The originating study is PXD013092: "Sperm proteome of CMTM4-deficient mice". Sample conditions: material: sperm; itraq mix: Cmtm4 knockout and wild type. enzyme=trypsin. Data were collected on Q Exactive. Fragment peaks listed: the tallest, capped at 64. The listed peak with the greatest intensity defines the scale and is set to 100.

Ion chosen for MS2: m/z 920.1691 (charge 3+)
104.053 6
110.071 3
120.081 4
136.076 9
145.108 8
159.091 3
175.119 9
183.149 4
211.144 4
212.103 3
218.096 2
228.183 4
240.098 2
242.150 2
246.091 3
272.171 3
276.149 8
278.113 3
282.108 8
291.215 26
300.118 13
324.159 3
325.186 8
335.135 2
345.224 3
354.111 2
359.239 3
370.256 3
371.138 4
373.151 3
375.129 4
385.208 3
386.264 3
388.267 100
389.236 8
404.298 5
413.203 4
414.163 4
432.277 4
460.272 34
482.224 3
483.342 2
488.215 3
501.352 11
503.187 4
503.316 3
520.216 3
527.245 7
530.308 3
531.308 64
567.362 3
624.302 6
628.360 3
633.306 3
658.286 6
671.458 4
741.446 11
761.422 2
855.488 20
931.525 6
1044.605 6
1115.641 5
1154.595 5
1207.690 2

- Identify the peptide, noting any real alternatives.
  (itraq4)-MLAAPINPSDINMIQGNYGLLPK(itraq4)
Probability correct: 99%

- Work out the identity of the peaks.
  imm(M) (104.053), imm(Y) (136.076), tag ion (145.108), int. PI-CO (183.149), int. PI (211.144), int. NP (212.103), int. NM-CO (218.096), int. IQ (242.150), int. NM (246.091), b1 (276.149), int. NY (278.113), int. PSD-H2O (282.108), y1 (291.215), int. PSD (300.118), int. PIN (325.186), int. GNY (335.135), y2-H2O (370.256), y2 (388.267), b2 (389.236), int. PSDI (413.203), int. NPSD (414.163), a3 (432.277), b3 (460.272), y3-H2O (483.342), y3 (501.352), a4 (503.316), int. PSDIN (527.245), b4 (531.308), int. PINPSD (624.302), b5 (628.360), int. PSDINM (658.286), y5 (671.458), b6 (741.446), b7 (855.488), b10 (1154.595)

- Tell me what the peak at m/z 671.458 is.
  The peak at m/z 671.458 belongs to y5, i.e. the last 5 residues (GLLPK), charge 1+.

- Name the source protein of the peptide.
  Enoyl-[acyl-carrier-protein] reductase, mitochondrial (Mecr, Q9DCS3), residues 77 to 99.